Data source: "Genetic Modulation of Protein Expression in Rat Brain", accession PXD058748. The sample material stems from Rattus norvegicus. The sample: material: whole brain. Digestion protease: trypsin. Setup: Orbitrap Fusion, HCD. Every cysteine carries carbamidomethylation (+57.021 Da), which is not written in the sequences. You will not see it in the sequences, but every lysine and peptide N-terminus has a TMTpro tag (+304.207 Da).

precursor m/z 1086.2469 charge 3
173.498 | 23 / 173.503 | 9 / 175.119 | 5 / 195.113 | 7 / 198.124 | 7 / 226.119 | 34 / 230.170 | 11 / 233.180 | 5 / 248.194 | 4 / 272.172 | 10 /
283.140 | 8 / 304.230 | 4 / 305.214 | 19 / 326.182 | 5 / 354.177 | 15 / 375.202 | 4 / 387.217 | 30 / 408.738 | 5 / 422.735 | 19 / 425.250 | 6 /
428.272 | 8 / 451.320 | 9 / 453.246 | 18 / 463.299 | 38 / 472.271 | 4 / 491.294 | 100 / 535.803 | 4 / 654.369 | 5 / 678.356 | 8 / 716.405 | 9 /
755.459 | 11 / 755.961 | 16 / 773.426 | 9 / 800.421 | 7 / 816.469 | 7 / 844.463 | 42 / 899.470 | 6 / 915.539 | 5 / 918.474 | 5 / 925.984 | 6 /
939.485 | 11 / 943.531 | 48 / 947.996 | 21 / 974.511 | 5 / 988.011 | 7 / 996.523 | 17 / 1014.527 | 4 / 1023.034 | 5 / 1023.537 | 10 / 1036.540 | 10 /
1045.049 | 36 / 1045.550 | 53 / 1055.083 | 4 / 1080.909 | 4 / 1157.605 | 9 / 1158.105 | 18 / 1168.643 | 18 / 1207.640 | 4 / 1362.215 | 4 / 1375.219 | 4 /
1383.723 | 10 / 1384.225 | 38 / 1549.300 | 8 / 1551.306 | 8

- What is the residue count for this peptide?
  27 amino acid residues.

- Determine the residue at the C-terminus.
  Arginine (R).

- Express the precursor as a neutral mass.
  Multiplying (m/z − 1.00728) by 3 gives a neutral mass of 3255.719 Da.

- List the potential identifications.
  WPQGAVPQPPPPTPTTTEITTTPERPR
Reliability: 99%

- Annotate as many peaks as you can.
  175.119 y1, 272.172 y2, 428.272 y3, 654.369 y5, 535.803 y9^2, 800.421 y14^2, 899.470 y16^2, 947.996 y17^2, 996.523 y18^2, 1045.049 y19^2, 1157.605 y21^2, 1383.723 y26^2, 491.294 b1, 716.405 b3, 773.426 b4, 844.463 b5, 943.531 b6, 1168.643 b8, 988.011 y18-NH3^2, 1036.540 y19-NH3^2, 1375.219 y26-NH3^2, 463.299 a1, 816.469 a5, 915.539 a6, 195.113 PP internal, 198.124 PQ-CO internal, 226.119 PQ internal, 283.140 PQG internal, 354.177 PQGA internal, 453.246 PQGAV internal, 305.214 intact tag, 1045.550 y19^2 M+1, 1158.105 y21^2 M+1

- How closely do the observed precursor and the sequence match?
  With a calculated m/z of 1086.2477, the error comes to -0.7 ppm.

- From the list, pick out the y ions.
  y1, y2, y3, y5, y9, y14, y16, y17, y18, y19, y21 and y26.